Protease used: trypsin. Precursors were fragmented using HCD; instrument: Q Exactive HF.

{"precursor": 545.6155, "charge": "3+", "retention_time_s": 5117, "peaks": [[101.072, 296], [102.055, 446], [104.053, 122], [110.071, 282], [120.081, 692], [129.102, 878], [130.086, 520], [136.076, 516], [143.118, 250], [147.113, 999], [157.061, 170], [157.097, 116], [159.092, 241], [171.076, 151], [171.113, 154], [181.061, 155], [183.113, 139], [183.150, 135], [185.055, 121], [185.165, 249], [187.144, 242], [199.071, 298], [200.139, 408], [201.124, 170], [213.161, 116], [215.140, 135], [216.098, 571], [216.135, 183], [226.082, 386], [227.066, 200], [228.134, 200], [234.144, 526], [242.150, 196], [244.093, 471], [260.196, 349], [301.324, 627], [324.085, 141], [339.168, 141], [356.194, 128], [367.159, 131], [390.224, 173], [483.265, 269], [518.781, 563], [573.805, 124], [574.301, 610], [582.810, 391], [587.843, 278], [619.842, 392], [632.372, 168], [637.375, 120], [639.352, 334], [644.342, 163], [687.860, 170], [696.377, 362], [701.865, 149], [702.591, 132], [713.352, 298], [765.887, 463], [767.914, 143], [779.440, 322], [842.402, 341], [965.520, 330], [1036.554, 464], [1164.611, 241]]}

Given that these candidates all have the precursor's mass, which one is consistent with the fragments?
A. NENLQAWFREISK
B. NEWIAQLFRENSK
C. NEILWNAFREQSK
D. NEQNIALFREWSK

A, that is, NENLQAWFREISK.

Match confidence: firm
Fragment annotation: 101.072 -> imm Q | 102.055 -> imm E | 120.081 -> imm F | 129.102 -> y1-18 | 130.086 -> y1-17 | 147.113 -> y1 | 159.092 -> imm W | 183.113 -> int. IS-18 | 200.139 -> int. NL-28 | 201.124 -> int. IS | 216.098 -> a2 | 216.135 -> y2-18 | 226.082 -> b2-18 | 227.066 -> b2-17 | 228.134 -> int. NL | 234.144 -> y2 | 242.150 -> int. LQ | 244.093 -> b2 | 356.194 -> int. NLQ | 390.224 -> y6(2+) | 483.265 -> y7(2+) | 518.781 -> y8(2+) | 573.805 -> y9-18(2+) | 574.301 -> y9-17(2+) | 582.810 -> y9(2+) | 632.372 -> y5 | 639.352 -> y10(2+) | 687.860 -> y11-17(2+) | 696.377 -> y11(2+) | 779.440 -> y6 | 965.520 -> y7 | 1036.554 -> y8 | 1164.611 -> y9